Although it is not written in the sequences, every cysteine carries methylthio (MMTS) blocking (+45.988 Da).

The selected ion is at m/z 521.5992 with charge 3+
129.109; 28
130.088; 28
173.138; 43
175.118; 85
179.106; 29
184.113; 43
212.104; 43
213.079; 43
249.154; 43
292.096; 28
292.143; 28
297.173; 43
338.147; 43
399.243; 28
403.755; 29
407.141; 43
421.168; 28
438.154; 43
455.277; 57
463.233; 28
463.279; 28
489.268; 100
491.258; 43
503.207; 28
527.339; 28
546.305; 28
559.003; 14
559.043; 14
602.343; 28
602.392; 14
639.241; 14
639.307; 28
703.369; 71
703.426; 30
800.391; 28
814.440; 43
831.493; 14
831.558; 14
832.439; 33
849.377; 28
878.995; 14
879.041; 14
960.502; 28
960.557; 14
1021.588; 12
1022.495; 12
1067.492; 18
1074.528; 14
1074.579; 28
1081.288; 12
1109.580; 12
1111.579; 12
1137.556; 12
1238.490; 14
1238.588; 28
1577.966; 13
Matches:
1. IYDPNQETLNSLR, confident, 99%
Elemental formula: C67H107N19O24
Matched intensity: 26%
Backbone bonds with an ion: 7 of 12
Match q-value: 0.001
Observed mass: 1561.776 Da
Ion assignments:
175.118  y1
249.154  a2
489.268  y4
602.343  y5
703.426  y6
814.440  y7-H2O
832.439  y7
960.502  y8
1074.528  b9
1074.579  y9

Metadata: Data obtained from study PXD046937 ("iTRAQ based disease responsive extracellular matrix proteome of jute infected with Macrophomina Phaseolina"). Sample source (organism): Corchorus olitorius. Sample details: run type: fraction series; material: seedling extracellular matrix; extract: CaCl2-extracted cell wall proteins; itraq mix: uninfected control (114), Macrophomina phaseolina infected 24 h (115), 48 h (116), 96 h (117); fraction: SCX fraction 8. The proteins underwent trypsin digestion. The instrument used was TripleTOF 6600.